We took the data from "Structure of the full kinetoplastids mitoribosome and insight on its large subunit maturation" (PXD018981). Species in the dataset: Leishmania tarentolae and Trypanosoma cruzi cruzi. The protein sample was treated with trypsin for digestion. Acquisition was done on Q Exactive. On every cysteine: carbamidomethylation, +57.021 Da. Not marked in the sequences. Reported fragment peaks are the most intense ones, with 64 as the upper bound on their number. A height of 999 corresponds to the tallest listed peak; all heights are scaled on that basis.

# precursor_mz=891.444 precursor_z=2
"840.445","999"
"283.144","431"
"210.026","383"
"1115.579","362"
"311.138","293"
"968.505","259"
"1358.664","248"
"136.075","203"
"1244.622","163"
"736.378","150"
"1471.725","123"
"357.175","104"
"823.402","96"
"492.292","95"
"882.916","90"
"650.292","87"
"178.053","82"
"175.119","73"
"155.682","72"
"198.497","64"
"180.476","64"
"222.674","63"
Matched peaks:
- y1, 175.12
- y4, 492.29
- y7, 840.45
- y8, 968.51
- y9, 1115.58
- y10, 1244.62
- y11, 1358.66
- y12, 1471.73
- y12 2+, 736.38
- b2, 311.14
- b5-NH3, 650.29
- a2, 283.14
- precursor-NH3 2+, 882.92
- int LNE, 357.18
- Imm-Y, 136.08
Rank 1: FYLNEFQPNHFVAR
Probability correct: 99%
Modified residues: none; Elemental formula: C85H116N22O21; Calculated monoisotopic mass: 1780.8685 Da; Bonds covered: 8 of 13; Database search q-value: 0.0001; Precursor neutral mass: 1780.873 Da